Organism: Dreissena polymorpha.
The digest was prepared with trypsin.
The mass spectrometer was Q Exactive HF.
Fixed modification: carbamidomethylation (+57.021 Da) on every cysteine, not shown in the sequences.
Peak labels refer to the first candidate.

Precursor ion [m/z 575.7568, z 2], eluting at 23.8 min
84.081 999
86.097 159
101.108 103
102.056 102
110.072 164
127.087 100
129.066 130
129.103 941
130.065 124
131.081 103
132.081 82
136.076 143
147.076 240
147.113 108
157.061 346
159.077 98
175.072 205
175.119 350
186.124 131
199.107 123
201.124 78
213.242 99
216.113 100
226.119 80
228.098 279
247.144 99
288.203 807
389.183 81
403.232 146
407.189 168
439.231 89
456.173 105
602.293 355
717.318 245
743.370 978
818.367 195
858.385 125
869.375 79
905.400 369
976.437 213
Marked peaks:
  175.119 y1 +R
  439.231 y3 +YT
  602.293 y4 +Y
  717.318 y5 +D
  818.367 y6 +T
  905.400 y7 +S
  976.437 y8 +A
  175.072 b2 +SS
  157.061 b2-H2O
  228.098 b3-H2O
  147.076 a2
  136.076 Y immonium
Call: SSASTDYYTR (prob. 0.99)
Modified residues: none; Molecular formula: C48H71N13O20; Calculated monoisotopic mass: 1149.4938 Da; Mass error: +4.5 ppm; Taxon: Dreissena polymorpha; Residues the ladder does not order: Y8-T9